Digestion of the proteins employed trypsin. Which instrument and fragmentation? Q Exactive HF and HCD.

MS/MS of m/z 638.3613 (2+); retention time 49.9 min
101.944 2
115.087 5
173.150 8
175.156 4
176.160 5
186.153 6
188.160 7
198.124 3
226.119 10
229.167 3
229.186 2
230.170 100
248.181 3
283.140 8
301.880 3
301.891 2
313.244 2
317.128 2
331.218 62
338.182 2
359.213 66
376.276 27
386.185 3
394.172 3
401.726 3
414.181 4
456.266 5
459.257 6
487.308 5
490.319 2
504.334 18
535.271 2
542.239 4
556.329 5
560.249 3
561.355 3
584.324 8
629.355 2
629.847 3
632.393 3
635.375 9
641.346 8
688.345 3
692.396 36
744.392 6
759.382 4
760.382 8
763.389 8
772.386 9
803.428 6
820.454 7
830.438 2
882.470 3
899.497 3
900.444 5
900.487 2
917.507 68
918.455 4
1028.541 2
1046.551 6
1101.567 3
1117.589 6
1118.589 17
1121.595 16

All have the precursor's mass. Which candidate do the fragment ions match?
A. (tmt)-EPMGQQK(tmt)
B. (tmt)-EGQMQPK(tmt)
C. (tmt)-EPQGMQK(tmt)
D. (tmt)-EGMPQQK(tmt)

Answer: C ((tmt)-EPQGMQK(tmt)).

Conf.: 99%
What each peak is:
y1 376.28
y2 504.33
y3 635.38
y4 692.40
y5 820.45
y6 917.51
y6++ 459.26
b1 359.21
b2 456.27
b3 584.32
b4 641.35
b5 772.39
b6 900.44
y2-NH3 487.31
y5-NH3 803.43
y6-NH3 900.49
a1 331.22
a3 556.33
a5 744.39
precursor-H2O++ 629.36
precursor-NH3++ 629.85
internal PQ-CO 198.12
internal PQ 226.12
internal PQG 283.14
internal QGM 317.13
internal PQGM 414.18
internal PQGMQ 542.24
whole tag 230.17